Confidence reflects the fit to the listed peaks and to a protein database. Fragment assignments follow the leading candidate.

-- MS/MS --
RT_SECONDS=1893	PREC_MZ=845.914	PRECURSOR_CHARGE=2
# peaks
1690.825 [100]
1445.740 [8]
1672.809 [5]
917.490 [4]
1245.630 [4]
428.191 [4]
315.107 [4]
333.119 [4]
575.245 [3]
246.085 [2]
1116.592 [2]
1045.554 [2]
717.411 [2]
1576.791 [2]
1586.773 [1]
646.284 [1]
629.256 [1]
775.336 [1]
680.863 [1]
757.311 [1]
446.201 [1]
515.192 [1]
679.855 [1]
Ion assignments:
315.107 b3-18
333.119 b3
428.191 b4-18
446.201 b4
575.245 b5
629.256 b6-17
646.284 b6
679.855 y12(2+)
717.411 y6
757.311 b7-17
917.490 y8
1045.554 y9
1116.592 y10
1245.630 y11
1445.740 y13
1576.791 y14
1690.825 precursor
ID: NMSIEAQAEEVDKVK
Conf.: firm, 99%
Modifications: none
Monoisotopic mass: 1689.8244 Da
Share of listed intensity explained: 92%
Backbone bonds with an ion: 8 of 14
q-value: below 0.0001

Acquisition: Digest: trypsin.